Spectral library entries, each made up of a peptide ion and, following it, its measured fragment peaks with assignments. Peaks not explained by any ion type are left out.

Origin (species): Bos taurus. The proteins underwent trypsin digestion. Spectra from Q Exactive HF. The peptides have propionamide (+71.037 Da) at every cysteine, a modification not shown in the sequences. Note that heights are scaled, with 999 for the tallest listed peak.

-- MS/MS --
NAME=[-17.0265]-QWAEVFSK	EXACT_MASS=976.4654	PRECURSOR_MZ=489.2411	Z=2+
{72.081, 244} (V immonium)
{84.081, 326} (K-17 immonium)
{120.081, 464} (F immonium)
{129.102, 354} (y1-18)
{130.085, 153} (y1-17)
{147.112, 342} (y1)
{201.088, 830} (internal-AE)
{216.134, 210} (y2-18)
{234.145, 717} (y2)
{270.125, 999} (a2)
{280.111, 237} (b2-18)
{298.118, 664} (b2)
{300.154, 150} (internal-AEV)
{341.159, 205} (a3)
{369.157, 276} (b3)
{381.214, 827} (y3)
{480.284, 773} (y4)
{609.324, 277} (y5)
{680.361, 455} (y6)
How sure: 99%

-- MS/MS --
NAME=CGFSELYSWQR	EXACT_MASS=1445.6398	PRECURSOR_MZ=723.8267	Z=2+
{101.071, 152} (Q immonium)
{120.081, 593} (F immonium)
{136.076, 358} (Y immonium)
{147.059, 420} (a1)
{175.119, 694} (y1)
{204.081, 153} (a2)
{232.075, 806} (b2)
{243.134, 199} (internal-EL)
{303.180, 169} (y2)
{351.148, 250} (a3)
{379.142, 503} (b3)
{489.252, 173} (y3)
{576.287, 401} (y4)
{739.344, 742} (y5)
{852.433, 405} (y6)
{981.479, 408} (y7)
{1068.506, 999} (y8)
{1215.590, 220} (y9)
{1272.606, 240} (y10)
How sure: 99%

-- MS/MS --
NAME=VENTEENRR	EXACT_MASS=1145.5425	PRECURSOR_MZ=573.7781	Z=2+
{112.087, 271} (R-17 immonium)
{175.119, 578} (y1)
{201.124, 466} (a2)
{216.098, 148} (internal-NT)
{229.118, 447} (b2)
{287.655, 156} (y4^2+)
{343.161, 116} (b3)
{402.701, 68} (y6^2+)
{428.235, 104} (y3-17)
{445.263, 175} (y3)
{451.209, 118} (y7-17^2+)
{459.723, 999} (y7^2+)
{515.241, 55} (y8-18^2+)
{524.243, 264} (y8^2+)
{564.773, 318} (p-18^2+)
{565.267, 517} (p-17^2+)
{686.321, 156} (y5-17)
{702.292, 56} (b6)
{787.370, 126} (y6-17)
{901.408, 305} (y7-17)
{972.431, 119} (b8)
{1030.457, 96} (y8-17)
How sure: 99%

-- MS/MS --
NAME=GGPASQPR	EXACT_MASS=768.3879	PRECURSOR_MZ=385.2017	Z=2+
{70.066, 981} (P immonium)
{84.045, 102} (Q-17 immonium)
{87.056, 87} (a2)
{101.072, 64} (Q immonium)
{115.051, 104} (b2)
{141.102, 190} (internal-PA-28)
{155.082, 46} (internal-GP)
{169.097, 201} (internal-PA)
{175.119, 156} (y1)
{212.103, 218} (b3)
{255.146, 136} (y2-17)
{272.172, 178} (y2)
{319.175, 180} (y6-18^2+)
{328.180, 999} (y6^2+)
{400.231, 84} (y3)
{487.262, 619} (y4)
{558.300, 459} (y5)
{655.351, 81} (y6)
How sure: 99%